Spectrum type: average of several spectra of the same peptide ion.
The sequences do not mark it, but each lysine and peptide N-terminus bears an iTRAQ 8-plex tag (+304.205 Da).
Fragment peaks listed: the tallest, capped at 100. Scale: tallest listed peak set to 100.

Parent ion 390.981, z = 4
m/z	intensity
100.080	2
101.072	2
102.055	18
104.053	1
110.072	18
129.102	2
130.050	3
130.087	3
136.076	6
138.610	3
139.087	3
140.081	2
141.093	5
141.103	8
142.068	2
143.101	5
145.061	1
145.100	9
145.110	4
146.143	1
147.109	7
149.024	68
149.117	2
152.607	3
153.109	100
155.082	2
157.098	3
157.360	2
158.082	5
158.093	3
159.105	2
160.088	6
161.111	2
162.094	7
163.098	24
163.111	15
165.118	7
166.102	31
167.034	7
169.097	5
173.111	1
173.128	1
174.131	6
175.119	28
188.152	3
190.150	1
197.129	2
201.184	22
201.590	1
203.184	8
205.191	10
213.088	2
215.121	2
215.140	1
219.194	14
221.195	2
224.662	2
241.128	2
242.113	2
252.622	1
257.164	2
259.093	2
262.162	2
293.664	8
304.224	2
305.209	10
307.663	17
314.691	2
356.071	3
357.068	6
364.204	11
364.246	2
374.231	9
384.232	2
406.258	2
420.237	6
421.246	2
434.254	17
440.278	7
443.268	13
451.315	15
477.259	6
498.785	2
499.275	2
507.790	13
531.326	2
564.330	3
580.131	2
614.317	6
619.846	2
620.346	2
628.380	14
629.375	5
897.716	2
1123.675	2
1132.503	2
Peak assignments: 175.119 = y1 +R | 531.326 = y5 | 628.380 = y6 +P | 314.691 = y6++ | 262.162 = y7+++ +R | 443.268 = y8++ +T | 507.790 = y9++ +E | 564.330 = y10++ +I | 434.254 = b1 +E | 158.093 = y1-NH3 | 257.164 = y2-NH3 | 384.232 = y7-NH3++ | 498.785 = y9-H2O++ | 499.275 = y9-NH3++ | 406.258 = a1 | 102.055 = E immonium | 305.209 = intact tag | 629.375 = y6 M+1
Candidate: EIETRPGSIVR
Est. probability: 0.99
Modifications: only the fixed ones
Molecular formula: C60[13C]7H117N20[15N]O21
Monoisotopic mass: 1559.8938 Da
Explained intensity: 20%
Protein: Small ribosomal subunit protein bS1 (rpsA, P0AG67)
Order not shown by the fragments: G7-V10

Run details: Sample: Escherichia coli. The fragments were produced by HCD.